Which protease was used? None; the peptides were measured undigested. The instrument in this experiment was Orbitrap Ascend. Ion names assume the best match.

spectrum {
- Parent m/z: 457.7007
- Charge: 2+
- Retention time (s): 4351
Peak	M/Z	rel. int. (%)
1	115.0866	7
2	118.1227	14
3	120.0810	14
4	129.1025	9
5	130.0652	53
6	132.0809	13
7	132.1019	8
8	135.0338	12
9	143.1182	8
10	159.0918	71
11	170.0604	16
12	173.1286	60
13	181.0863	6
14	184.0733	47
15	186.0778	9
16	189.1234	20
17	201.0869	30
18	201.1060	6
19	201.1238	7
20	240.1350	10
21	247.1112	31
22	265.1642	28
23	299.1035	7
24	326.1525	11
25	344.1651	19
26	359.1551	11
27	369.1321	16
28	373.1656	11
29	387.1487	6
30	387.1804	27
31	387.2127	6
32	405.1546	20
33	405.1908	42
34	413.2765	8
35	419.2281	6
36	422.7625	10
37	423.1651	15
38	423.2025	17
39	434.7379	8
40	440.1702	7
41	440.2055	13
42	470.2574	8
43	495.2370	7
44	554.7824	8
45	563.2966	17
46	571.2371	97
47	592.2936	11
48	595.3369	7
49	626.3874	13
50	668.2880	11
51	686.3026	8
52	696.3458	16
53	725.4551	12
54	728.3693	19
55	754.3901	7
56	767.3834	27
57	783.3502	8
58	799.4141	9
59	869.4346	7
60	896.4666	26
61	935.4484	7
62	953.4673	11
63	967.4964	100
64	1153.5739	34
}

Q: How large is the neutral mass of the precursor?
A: The m/z less the proton mass (1.00728), all multiplied by 2, is 913.387 Da.

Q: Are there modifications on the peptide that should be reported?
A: No, nothing to report.

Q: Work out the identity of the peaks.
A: y2+ +PM at 247.1112; y3+ +P at 344.1651; y7+ at 686.3026; y8+ +P at 783.3502; b3+ +MPP at 326.1525; b6+ +MGG at 571.2371; b7+ +P at 668.2880; a2+ at 201.1060

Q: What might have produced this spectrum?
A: MPPMGGPPM
P(correct): 0.99

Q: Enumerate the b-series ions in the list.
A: b3, b6 and b7.